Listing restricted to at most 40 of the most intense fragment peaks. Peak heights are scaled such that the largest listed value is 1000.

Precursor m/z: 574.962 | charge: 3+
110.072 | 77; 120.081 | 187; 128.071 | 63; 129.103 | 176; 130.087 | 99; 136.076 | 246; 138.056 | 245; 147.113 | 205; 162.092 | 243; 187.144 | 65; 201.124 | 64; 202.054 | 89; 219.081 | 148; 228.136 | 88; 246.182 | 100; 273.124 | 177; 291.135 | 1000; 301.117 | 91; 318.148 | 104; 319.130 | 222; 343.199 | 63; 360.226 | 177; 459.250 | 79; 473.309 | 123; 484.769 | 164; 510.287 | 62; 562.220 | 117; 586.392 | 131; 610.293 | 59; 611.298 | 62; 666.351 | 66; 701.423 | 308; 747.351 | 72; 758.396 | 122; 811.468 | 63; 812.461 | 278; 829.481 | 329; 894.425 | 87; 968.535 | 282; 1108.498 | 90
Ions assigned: y5 at 610.293, y6 +H at 747.351, y7 +F at 894.425, y9 +DV at 1108.498, y10^2+ +I at 611.298, b2 +AM[Oxidation] at 219.081, b3 +V at 318.148, Imm-H at 110.072, Imm-F at 120.081, Imm-Y at 136.076
Top candidate: AM[Oxidation]VALIDVFHQYSGR
Confidence in the match: 99%
Modified residues: oxidation on M2
Molecular formula: C77H119N21O22S
Calculated monoisotopic mass: 1721.8559 Da
Bond coverage: 7 of 14
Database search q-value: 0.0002
Source protein: Protein S100-B (S100B, P04271)
Location: 7-21
Neutral mass: 1721.864 Da

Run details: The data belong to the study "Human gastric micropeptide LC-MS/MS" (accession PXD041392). The sample material stems from Homo sapiens. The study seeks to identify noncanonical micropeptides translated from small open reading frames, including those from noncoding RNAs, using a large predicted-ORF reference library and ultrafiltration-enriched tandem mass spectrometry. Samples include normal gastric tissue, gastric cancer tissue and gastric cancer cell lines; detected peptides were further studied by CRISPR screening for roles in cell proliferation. Peptides were produced with trypsin as the protease. The instrument was Orbitrap Fusion Lumos.